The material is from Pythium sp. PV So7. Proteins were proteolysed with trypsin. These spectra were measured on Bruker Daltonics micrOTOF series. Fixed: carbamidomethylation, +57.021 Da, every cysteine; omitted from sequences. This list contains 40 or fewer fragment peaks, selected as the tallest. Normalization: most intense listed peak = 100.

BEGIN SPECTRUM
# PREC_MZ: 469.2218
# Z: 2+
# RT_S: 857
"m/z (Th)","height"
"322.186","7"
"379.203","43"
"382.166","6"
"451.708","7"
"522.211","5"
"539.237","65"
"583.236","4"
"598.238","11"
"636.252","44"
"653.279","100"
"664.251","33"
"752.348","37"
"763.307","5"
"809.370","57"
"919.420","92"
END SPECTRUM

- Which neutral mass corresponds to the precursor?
  M = (m/z − 1.00728) × 2 = 936.429 Da.

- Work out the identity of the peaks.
  322.186 -> y2 +FR, 379.203 -> y3 +G, 539.237 -> y4 +C, 653.279 -> y5 +N, 752.348 -> y6 +V, 809.370 -> y7 +G, 522.211 -> y4-NH3, 636.252 -> y5-NH3, 382.166 -> b4-NH3, 598.238 -> b6-H2O

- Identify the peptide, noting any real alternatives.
  QGVNCGFR (confidence 99%)

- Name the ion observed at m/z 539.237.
  m/z 539.237: y4, the last 4 residues (CGFR), charge 1+.

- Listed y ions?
  y2, y3, y4, y5, y6 and y7.

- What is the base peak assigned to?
  m/z 653.279 is assigned as y5, that is, the last 5 residues (NCGFR), charge 1+.